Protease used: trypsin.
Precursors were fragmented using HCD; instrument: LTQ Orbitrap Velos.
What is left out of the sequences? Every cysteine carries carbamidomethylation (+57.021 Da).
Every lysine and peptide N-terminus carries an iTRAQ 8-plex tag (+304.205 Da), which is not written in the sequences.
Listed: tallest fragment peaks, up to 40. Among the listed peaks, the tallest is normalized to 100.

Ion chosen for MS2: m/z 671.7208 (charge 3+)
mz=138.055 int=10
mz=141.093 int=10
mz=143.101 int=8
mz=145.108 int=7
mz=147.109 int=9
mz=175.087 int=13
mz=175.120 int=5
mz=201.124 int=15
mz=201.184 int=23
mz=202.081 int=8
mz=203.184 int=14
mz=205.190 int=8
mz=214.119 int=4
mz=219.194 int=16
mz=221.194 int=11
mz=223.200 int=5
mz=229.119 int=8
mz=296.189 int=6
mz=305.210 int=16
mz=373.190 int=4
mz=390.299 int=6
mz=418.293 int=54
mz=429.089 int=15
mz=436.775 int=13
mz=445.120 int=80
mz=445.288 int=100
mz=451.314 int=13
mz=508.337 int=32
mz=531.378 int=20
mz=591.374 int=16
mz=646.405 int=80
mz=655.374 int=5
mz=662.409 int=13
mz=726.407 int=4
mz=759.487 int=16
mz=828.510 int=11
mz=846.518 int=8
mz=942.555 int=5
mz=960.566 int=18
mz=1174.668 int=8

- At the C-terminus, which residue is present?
  Lysine, K.

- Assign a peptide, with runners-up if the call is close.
  #1 ILDISNVDLAM[Oxidation]GK, confident

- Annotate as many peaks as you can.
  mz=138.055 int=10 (?)
mz=141.093 int=10 (?)
mz=143.101 int=8 (?)
mz=145.108 int=7 (?)
mz=147.109 int=9 (?)
mz=175.087 int=13 (?)
mz=175.120 int=5 (?)
mz=201.124 int=15 (?)
mz=201.184 int=23 (?)
mz=202.081 int=8 (?)
mz=203.184 int=14 (?)
mz=205.190 int=8 (?)
mz=214.119 int=4 (?)
mz=219.194 int=16 (?)
mz=221.194 int=11 (?)
mz=223.200 int=5 (?)
mz=229.119 int=8 (?)
mz=296.189 int=6 (?)
mz=305.210 int=16 (intact tag)
mz=373.190 int=4 (?)
mz=390.299 int=6 (a_1)
mz=418.293 int=54 (b_1)
mz=429.089 int=15 (?)
mz=436.775 int=13 (?)
mz=445.120 int=80 (?)
mz=445.288 int=100 (?)
mz=451.314 int=13 (y_1)
mz=508.337 int=32 (y_2)
mz=531.378 int=20 (b_2)
mz=591.374 int=16 (y_3-CH4SO)
mz=646.405 int=80 (b_3)
mz=655.374 int=5 (y_3)
mz=662.409 int=13 (y_4-CH4SO)
mz=726.407 int=4 (y_4)
mz=759.487 int=16 (b_4)
mz=828.510 int=11 (b_5-H2O)
mz=846.518 int=8 (b_5)
mz=942.555 int=5 (b_6-H2O)
mz=960.566 int=18 (b_6)
mz=1174.668 int=8 (?)

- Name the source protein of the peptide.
  Mitochondrial import inner membrane translocase subunit TIM44 (Timm44, O35094, Rattus norvegicus), residues 370 to 382.